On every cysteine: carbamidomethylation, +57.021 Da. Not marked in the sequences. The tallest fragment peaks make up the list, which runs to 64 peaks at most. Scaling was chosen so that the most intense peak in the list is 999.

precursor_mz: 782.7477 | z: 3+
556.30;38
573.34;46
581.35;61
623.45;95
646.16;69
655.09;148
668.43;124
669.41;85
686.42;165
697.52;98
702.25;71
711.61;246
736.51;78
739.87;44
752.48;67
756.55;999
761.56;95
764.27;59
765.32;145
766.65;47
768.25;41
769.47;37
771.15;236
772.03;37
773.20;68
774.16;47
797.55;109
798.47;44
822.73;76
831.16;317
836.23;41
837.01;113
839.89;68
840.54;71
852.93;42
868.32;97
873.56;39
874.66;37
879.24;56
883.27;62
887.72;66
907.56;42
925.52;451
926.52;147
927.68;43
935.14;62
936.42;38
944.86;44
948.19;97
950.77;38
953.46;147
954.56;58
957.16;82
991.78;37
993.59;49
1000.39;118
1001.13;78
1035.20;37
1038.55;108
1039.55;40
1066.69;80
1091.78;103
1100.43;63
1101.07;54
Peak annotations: 925.52 = y9, 831.16 = y16^2+, 711.61 = b13^2+, 686.42 = b6, 655.09 = b12^2+, 953.46 = b9 or y18^2+, 926.52 = y9 iso1, 668.43 = y6, 797.55 = y7, 1038.55 = y10, 1091.78 = b21-H2O^2+, 697.52 = y13^2+, 948.19 = b18-H2O^2+, 957.16 = b18^2+, 1066.69 = b10, 581.35 = y5, 573.34 = b5, 798.47 = y7 iso1, 1039.55 = y10 iso1, 556.30 = b5-NH3
Putative peptide: QIAEMLPGILNQLGAESFSSLK
How sure: 99%
Formula: C104H172N26O33S
Calculated mass: 2345.2301 Da
Bonds covered: 10 of 21
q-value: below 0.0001
Observed mass: 2345.221 Da
Residues the ladder does not order: Q1-M5, P7-I9, N11-Q12, G14-A15, S19-K22

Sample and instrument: The origin of the sample is Magallana gigas. Conditions of this sample: material: gill mitochondria; extract: phosphoprotein-enriched mitochondrial proteins. Cleaved with trypsin. Low-resolution MS/MS; allow 0.5 m/z on fragment masses.